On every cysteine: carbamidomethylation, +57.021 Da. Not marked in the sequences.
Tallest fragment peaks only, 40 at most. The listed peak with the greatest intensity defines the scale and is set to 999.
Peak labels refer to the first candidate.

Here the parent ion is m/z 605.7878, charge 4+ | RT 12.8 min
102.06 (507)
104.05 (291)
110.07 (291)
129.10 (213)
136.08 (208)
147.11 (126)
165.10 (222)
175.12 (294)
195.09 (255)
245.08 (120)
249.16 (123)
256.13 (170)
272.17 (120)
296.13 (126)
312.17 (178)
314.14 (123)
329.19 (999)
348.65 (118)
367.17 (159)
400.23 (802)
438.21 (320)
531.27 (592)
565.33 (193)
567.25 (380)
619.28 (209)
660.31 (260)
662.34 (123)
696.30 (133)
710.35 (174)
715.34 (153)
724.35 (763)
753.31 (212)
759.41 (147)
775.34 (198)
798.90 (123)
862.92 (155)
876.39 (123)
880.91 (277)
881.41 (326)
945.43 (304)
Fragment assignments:
175.12 → y1
329.19 → y3
165.10 → y3^2+
400.23 → y4
531.27 → y5
660.31 → y6
775.34 → y7
876.39 → y8
798.90 → y14^2+
862.92 → y16^2+
195.09 → b2
367.17 → b4
438.21 → b5
567.25 → b6
696.30 → b7
348.65 → b7^2+
753.31 → b8
619.28 → b12^2+
724.35 → b14^2+
880.91 → b17^2+
945.43 → b18^2+
312.17 → y3-NH3
715.34 → b14-H2O^2+
245.08 → internal-DE
314.14 → internal-PTD
102.06 → imm E
104.05 → imm M
110.07 → imm H
881.41 → b17^2+ 13C
Best candidate: HGTAAEEGAQERPLPTDEMAPGR
Probability correct: 0.99
Other candidates: none
Modified residues: none
Monoisotopic mass: 2419.1186 Da
Mass error: +1.4 ppm
Bonds covered: 16 of 22
Taxon: Homo sapiens
Residues the ladder does not order: H1-G2, T3-A4, Q10-R12, P13-L14, P21-G22

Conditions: Sample species: Homo sapiens. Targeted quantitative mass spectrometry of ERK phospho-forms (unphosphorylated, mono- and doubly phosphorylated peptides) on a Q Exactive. Protein digestion was performed with trypsin. Acquired with HCD fragmentation.